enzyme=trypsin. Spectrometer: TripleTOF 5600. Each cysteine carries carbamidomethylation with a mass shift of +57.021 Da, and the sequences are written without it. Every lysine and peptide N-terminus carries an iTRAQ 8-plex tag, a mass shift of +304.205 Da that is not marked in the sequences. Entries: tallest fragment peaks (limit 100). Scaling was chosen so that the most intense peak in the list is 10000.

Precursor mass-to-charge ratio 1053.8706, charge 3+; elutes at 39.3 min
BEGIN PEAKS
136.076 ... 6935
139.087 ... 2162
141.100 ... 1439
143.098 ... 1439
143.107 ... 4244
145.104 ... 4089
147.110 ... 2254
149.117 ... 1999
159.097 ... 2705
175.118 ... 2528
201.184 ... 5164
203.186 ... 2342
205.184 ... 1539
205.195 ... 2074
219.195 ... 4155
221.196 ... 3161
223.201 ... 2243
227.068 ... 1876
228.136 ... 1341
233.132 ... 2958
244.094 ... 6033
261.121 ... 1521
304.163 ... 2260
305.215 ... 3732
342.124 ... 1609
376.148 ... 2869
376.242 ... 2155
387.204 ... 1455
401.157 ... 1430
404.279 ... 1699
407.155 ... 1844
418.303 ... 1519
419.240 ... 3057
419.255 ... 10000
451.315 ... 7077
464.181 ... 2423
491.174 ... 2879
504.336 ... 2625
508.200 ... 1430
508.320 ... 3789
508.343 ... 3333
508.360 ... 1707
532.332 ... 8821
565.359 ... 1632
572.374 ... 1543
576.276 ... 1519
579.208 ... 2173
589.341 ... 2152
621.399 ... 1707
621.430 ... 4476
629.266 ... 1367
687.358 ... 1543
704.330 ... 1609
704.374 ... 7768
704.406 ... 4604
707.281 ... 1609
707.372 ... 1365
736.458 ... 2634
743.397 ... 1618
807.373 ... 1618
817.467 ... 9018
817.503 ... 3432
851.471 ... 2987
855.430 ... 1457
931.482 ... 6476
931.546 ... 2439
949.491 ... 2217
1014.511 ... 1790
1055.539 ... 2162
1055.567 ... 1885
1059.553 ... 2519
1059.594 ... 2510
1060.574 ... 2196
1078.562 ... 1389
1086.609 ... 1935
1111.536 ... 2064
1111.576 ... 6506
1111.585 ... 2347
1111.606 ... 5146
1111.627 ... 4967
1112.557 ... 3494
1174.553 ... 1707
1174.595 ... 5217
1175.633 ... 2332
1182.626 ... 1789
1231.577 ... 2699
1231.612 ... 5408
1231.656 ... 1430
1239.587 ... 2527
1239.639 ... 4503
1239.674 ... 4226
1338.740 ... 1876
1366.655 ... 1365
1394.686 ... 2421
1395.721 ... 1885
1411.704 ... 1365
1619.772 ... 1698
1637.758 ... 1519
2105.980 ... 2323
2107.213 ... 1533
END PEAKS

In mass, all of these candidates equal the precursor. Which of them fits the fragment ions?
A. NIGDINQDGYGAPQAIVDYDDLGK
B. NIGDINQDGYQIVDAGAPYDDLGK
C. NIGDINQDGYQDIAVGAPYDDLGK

C fits best.

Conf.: 0.99
Peak annotations: y1 (451.315), y2 (508.343), y3 (621.430), y4 (736.458), y5 (851.471), y7 (1111.585), y8 (1182.626), y9 (1239.639), y10 (1338.740), b1 (419.255), b2 (532.332), b4 (704.374), b5 (817.467), b7 (1059.553), b8 (1174.595), b9 (1231.612), b10 (1394.686), b12 (1637.758), b4-NH3 (687.358), b12-H2O (1619.772), a2 (504.336), internal PYD (376.148), internal YQD (407.155), internal PYDD (491.174), immonium Y (136.076)